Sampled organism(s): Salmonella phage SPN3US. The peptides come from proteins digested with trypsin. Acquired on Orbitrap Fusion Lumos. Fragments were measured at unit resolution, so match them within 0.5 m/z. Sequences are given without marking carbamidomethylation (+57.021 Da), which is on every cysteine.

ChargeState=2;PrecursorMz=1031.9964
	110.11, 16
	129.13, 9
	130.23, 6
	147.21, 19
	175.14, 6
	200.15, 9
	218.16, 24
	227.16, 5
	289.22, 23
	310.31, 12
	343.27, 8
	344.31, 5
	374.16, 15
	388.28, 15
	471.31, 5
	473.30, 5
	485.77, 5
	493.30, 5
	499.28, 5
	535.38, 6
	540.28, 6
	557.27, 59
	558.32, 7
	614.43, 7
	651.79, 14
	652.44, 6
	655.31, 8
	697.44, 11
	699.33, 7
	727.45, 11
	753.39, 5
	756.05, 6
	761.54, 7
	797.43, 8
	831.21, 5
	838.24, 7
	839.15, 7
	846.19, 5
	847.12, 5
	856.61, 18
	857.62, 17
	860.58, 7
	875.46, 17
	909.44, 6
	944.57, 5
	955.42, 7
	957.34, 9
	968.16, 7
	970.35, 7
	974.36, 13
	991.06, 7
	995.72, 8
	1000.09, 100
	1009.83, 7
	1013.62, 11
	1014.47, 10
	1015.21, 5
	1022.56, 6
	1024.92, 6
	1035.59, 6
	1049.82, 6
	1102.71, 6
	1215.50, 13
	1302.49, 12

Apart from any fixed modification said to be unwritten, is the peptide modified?
Yes, the following: oxidation on M15.

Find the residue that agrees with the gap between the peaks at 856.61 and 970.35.
The two peaks differ by 113.74; this matches asparagine (N), residue mass 114.04.

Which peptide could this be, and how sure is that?
RATIDGLENMNSPEM[Oxidation]VAAK
Reliability: 99%

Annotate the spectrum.
- a1+ or y1-H2O+, 129.13
- y1+, 147.21
- a2+ or y2-H2O+, 200.15
- y2+, 218.16
- y3+, 289.22
- y4+, 388.28
- y5+, 535.38
- b5-NH3+, 540.28
- b5+, 557.27
- b5+ isotope, 558.32
- b6+, 614.43
- b12++, 651.79
- a7+, 699.33
- b7+, 727.45
- y7+, 761.54
- b8+, 856.61
- y9-H2O+, 944.57
- b9+, 970.35
- b11+, 1215.50
- b12+, 1302.49

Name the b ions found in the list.
b5, b6, b7, b8, b9, b11 and b12.